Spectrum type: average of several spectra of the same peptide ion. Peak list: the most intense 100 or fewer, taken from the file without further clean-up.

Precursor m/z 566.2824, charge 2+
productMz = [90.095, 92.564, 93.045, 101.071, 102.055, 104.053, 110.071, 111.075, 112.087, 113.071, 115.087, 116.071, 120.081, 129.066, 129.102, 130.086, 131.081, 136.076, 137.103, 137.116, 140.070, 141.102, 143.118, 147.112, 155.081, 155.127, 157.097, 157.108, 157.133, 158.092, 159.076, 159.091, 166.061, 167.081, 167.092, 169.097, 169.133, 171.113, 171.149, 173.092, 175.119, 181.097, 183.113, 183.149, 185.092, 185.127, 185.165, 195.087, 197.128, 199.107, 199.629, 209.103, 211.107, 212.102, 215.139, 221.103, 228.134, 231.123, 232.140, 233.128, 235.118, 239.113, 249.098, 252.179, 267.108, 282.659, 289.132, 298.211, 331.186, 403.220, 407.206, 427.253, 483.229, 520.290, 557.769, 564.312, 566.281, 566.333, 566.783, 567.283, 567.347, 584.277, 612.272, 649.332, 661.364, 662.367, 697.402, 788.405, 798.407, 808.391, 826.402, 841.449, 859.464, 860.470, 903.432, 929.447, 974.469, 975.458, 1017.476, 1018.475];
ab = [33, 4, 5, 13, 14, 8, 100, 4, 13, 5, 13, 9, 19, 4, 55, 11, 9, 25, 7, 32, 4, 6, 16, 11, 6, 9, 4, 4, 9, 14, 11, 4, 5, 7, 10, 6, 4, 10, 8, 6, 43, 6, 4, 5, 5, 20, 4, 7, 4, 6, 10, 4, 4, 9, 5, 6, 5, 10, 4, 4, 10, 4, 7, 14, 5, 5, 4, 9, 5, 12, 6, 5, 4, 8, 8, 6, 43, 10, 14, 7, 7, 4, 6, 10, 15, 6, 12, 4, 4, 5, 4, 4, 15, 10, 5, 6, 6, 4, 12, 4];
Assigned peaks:
- 175.12: y1
- 407.21: y3
- 520.29: y4
- 649.33: y5
- 403.22: y6^2+
- 212.10: b2
- 483.23: b4
- 612.27: b5
- 826.40: b7
- 157.11: y1-18
- 158.09: y1-17
- 289.13: y2-17
- 788.41: y6-17
- 903.43: y7-17
- 1017.48: y8-17
- 808.39: b7-18
- 584.28: a5
- 798.41: a7
- 557.77: prec-17^2+
- 566.28: prec^2+
- 102.06: imm E
- 104.05: imm M
- 112.09: imm R-17
- 566.78: prec^2+ M+1
- 567.28: prec^2+ M+2
- 1018.48: y8-17 M+1
Best hit: PNDREITMR
How sure: 0.99
Modifications: none
Calculated mass: 1130.5502 Da
Intensity explained: 26%
Bonds covered: 7 of 8
Stretches of unproven order: P1-N2

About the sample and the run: Biological source: Escherichia coli. Fragmentation = HCD.